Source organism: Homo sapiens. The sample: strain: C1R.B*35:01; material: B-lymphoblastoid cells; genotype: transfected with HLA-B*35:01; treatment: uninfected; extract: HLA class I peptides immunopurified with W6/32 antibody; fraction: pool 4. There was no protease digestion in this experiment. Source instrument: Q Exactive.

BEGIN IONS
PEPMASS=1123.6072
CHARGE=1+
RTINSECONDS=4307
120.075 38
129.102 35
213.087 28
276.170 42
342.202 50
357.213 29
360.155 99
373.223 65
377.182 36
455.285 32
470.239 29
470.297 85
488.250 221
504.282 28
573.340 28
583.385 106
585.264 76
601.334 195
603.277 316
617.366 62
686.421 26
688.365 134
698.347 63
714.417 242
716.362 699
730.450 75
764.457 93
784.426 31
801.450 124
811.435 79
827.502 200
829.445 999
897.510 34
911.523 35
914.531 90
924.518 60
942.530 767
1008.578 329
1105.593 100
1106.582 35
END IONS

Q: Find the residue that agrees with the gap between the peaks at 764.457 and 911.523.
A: The residue matching the gap of 147.066 is phenylalanine (F), residue mass 147.068.

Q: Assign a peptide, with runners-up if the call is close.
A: DPFKDIILY, 99%

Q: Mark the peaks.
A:
213.087,b2
276.170,internal FK
342.202,internal DII
357.213,internal KDI
360.155,b3
373.223,internal PFK
455.285,internal DIIL
470.239,b4-H2O
470.297,internal KDII
488.250,b4
504.282,internal FKDI
585.264,b5-H2O
601.334,internal PFKDI
603.277,b5
688.365,a6
698.347,b6-H2O
714.417,internal PFKDII
716.362,b6
764.457,y6
801.450,a7
811.435,b7-H2O
829.445,b7
911.523,y7
914.531,a8
924.518,b8-H2O
942.530,b8
1008.578,y8
1105.593,precursor-H2O
1106.582,precursor-NH3